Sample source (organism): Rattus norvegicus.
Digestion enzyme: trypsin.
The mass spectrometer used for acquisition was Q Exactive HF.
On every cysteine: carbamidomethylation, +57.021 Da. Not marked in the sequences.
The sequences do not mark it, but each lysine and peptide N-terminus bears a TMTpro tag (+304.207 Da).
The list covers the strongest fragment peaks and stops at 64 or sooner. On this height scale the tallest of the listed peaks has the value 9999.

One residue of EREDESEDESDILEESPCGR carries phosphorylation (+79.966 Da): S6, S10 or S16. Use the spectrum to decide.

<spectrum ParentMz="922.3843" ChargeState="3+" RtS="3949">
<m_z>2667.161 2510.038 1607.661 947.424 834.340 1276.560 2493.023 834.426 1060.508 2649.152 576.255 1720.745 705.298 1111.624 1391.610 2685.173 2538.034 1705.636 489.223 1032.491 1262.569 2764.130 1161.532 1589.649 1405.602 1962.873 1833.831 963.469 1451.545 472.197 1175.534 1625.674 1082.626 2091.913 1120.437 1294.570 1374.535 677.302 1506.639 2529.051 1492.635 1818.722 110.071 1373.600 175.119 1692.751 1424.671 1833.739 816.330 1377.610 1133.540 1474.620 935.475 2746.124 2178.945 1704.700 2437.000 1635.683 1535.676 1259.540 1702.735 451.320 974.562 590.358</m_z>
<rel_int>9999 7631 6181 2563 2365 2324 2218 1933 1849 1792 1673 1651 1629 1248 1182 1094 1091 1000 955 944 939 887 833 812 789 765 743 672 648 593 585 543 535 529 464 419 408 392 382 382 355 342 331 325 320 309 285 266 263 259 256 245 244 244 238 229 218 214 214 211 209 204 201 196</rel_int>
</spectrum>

Placement on S6 fits y11 at 1262.569, b8 at 1374.535 and y12 at 1391.610; placement on S10 does not. Evidence: y7 at 834.340, y8 at 947.424 and y9 at 1060.508. Fits S6. Does not fit S16. Localized to S6: EREDES[+79.9663]EDESDILEESPCGR.

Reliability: 99%
Ion assignments: y1 = 175.119, y4-NH3 = 472.197, y4 = 489.223, y5 = 576.255, b2 = 590.358, y6 = 705.298, y7-H2O = 816.330, y7 = 834.340, b4 = 834.426, a5 = 935.475, y8 = 947.424, b5 = 963.469, b6-H3PO4 = 1032.491, y9 = 1060.508, b7-H3PO4 = 1161.532, y10 = 1175.534, y11 = 1262.569, b8-H3PO4 = 1276.560, y12-H2O = 1373.600, b8 = 1374.535, y12 = 1391.610, b9-H3PO4 = 1405.602, b10-H3PO4 = 1492.635, y13 = 1506.639, b11-H3PO4 = 1607.661, y14 = 1635.683, y15-H3PO4 = 1704.700, b11 = 1705.636, b12-H3PO4 = 1720.745, b12 = 1818.722, y16-H3PO4 = 1833.739, b13-H3PO4 = 1833.831, b14-H3PO4 = 1962.873, b15-H3PO4 = 2091.913, b16-H3PO4 = 2178.945